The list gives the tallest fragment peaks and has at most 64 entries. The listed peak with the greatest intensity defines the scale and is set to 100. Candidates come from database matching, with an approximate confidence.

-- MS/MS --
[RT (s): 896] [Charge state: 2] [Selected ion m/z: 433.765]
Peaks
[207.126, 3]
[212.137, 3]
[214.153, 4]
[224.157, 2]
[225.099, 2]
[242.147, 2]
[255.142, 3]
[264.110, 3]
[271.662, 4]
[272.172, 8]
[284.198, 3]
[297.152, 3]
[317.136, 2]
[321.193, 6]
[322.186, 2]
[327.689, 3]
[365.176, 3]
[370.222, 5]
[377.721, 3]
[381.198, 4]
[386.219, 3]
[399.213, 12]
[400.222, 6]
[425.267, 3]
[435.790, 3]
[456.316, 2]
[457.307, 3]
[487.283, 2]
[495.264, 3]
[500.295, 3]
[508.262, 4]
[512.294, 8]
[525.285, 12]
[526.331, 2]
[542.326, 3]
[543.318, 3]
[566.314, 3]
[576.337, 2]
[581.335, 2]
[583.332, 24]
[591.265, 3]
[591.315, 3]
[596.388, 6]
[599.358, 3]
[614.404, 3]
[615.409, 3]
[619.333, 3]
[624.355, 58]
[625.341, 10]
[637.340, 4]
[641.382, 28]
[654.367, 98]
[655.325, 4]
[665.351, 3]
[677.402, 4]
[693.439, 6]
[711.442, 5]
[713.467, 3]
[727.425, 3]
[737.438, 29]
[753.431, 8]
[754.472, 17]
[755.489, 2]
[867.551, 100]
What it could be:
1. LVAALHSR | 99%
Mods: none; Formula: C38H67N13O10; Monoisotopic mass: 865.5134 Da; Source protein: Cytosine-specific methyltransferase (CCNA_01085, A0A0H3C5I3); Position in protein: 106-113; Measured neutral mass: 865.515 Da; Residues whose order the peaks leave open: H6-R8
Fragment annotation: y3 = 399.213, y4 = 512.294, y5 = 583.332, y6 = 654.367, y6 2+ = 327.689, y7 = 753.431, b3 = 284.198, y3-H2O = 381.198, y4-NH3 = 495.264, y5-NH3 = 566.314, y6-NH3 = 637.340, int ALH = 322.186
Probable co-eluting peptide: LLVNRPR (2+, m/z 434.28): y2 = 272.172, b5 = 596.388, y5 = 641.382, b6 = 693.439, y6 = 754.472

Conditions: Sample from Caulobacter vibrioides NA1000. Peptides were generated by digestion with trypsin. Acquired on timsTOF Pro.